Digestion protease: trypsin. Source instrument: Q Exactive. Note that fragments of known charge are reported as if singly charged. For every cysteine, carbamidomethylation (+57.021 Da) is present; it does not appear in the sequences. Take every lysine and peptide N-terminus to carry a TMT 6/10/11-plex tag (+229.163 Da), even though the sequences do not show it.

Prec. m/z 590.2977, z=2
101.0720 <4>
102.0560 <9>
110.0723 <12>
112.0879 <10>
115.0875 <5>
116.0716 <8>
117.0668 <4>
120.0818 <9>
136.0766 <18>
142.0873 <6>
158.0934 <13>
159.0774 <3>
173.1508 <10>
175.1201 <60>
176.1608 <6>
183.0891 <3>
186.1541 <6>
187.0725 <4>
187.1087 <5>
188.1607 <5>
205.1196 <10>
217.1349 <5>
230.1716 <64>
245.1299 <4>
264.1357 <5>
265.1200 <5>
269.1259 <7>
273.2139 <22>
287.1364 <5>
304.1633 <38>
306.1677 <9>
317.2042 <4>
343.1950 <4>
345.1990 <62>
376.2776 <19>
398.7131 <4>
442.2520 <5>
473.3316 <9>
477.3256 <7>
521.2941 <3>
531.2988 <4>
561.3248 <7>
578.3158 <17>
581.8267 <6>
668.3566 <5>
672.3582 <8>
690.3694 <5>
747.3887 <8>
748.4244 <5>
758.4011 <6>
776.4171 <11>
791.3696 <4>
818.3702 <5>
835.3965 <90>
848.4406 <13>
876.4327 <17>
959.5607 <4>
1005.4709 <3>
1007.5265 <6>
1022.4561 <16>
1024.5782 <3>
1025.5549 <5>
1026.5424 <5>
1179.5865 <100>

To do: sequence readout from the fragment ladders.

Precursor m/z 590.2977 at 2+ works out to 1178.581 Da neutral mass.

y series read C-terminus first; origin at water plus a proton (19.018):
y1 175.1201: +156.1023 = R
y2 304.1633: +129.0432 = E
y? 835.3965: +531.2332 = residues left unassigned
Interval from the last y ion to the full peptide (MH+): 344.19 = D with the terminal +229.16

b series | from N-terminus | start H+ (1.007):
b1 345.1990: +344.1917 = D with the terminal +229.16
b2 442.2520: +97.0530 = P
b4 690.3694: +248.1174 = perhaps F + T (order unknown)
b5 747.3887: +57.0193 = G
b6 876.4327: +129.0440 = E
b7 1005.4709: +129.0382 = E
MH+ - H2O - last b ion: 156.11 = R

The steps fix DP(248.1174 Da)GEER, where a mass stands for residues that they leave open.

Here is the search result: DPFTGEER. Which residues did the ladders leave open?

FT accounts for the 248.1174 gap (calc. 248.116).
Peptide mass: 1178.577 Da (calculated).

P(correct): 99%
Assignments: 1179.5865 parent, 835.3965 y7, 230.1716 whole tag, 345.1990 b1, 175.1201 y1, 304.1633 y2, 876.4327 b6, 848.4406 a6, 158.0934 y1-NH3, 112.0879 R-NH3 immonium, 102.0560 E immonium, 120.0818 F immonium, 747.3887 b5, 672.3582 b4-H2O, 561.3248 a3, 287.1364 y2-NH3, 690.3694 b4, 818.3702 y7-NH3, 217.1349 int(PF-CO), 442.2520 b2, 317.2042 a1, 187.0725 int(GE), 245.1299 int(PF), 1005.4709 b7, 159.0774 int(TG)